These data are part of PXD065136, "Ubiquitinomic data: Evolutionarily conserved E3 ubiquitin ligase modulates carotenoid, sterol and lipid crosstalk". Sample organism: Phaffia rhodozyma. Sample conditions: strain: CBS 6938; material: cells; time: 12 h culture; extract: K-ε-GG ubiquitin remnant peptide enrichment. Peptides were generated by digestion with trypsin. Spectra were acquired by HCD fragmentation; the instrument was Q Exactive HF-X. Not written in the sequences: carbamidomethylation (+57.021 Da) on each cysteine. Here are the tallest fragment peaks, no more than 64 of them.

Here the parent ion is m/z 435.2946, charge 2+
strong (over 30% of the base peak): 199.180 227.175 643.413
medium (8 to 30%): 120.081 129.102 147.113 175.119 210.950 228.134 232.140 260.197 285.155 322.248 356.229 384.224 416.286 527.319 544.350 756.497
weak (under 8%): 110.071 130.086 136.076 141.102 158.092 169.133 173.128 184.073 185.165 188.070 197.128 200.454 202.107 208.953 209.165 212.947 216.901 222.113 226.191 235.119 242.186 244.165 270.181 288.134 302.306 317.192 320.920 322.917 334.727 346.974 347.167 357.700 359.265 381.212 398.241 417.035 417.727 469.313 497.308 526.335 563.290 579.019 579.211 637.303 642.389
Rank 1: LIVQGVLK, 99%
Mods: none
Formula: C41H76N10O10
Calculated mass: 868.5746 Da
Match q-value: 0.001
Protein's organism: Phaffia rhodozyma
Residues whose order the peaks leave open: none
Peak labels: y1 at 147.113, y2 at 260.197, y3 at 359.265, y4 at 416.286, y5 at 544.350, y6 at 643.413, y7 at 756.497, b2 at 227.175, y1-H2O at 129.102, y1-NH3 at 130.086, y2-H2O at 242.186, y5-NH3 at 527.319, b2-H2O at 209.165, a2 at 199.180, int(VQ) at 228.134, int(GVL) at 270.181, int(VQG) at 285.155, int(VQGV) at 384.224, int(IVQG) at 398.241